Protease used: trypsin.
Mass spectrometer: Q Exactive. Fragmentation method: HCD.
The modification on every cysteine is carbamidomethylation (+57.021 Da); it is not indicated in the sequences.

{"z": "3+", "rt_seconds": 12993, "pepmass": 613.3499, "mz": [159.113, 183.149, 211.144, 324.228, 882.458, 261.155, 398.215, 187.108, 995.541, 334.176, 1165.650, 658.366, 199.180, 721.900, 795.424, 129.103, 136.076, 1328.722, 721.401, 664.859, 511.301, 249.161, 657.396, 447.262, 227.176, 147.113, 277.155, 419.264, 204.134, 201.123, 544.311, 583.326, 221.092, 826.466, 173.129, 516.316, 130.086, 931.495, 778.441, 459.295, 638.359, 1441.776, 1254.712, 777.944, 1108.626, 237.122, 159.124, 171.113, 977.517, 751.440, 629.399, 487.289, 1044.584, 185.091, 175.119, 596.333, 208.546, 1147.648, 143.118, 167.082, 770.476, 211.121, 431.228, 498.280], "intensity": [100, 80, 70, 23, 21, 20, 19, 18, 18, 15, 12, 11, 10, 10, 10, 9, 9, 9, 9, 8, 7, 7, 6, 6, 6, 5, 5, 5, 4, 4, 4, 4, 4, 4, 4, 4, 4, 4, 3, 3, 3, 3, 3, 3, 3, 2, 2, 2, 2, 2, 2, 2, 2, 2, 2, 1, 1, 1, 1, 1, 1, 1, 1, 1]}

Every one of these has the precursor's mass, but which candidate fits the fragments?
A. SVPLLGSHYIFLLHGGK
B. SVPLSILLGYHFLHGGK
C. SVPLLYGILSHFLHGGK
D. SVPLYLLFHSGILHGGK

Answer: C

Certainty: high
Peak labels:
m/z 129.103: y1-H2O
m/z 130.086: y1-NH3
m/z 136.076: Imm-Y
m/z 143.118: int GI-CO
m/z 147.113: y1
m/z 159.113: a2
m/z 171.113: int GI
m/z 173.129: int LS-CO
m/z 183.149: int PL-CO
m/z 187.108: b2
m/z 199.180: int LL-CO
m/z 201.123: int LS
m/z 204.134: y2
m/z 211.144: int PL
m/z 221.092: int YG
m/z 227.176: int LL
m/z 249.161: int LY-CO
m/z 261.155: y3
m/z 277.155: int LY
m/z 324.228: int PLL
m/z 334.176: int LYG
m/z 398.215: y4
m/z 447.262: int LLYG
m/z 487.289: int PLLY
m/z 498.280: y9^2
m/z 511.301: y5
m/z 544.311: int PLLYG
m/z 583.326: y11^2
m/z 657.396: int PLLYGI
m/z 658.366: y6
m/z 664.859: y12^2
m/z 721.401: y13^2
m/z 721.900: y13^2+i
m/z 777.944: y14^2
m/z 778.441: y14^2+i
m/z 795.424: y7
m/z 826.466: y15^2
m/z 882.458: y8
m/z 995.541: y9
m/z 1108.626: y10
m/z 1147.648: y11-H2O
m/z 1165.650: y11
m/z 1328.722: y12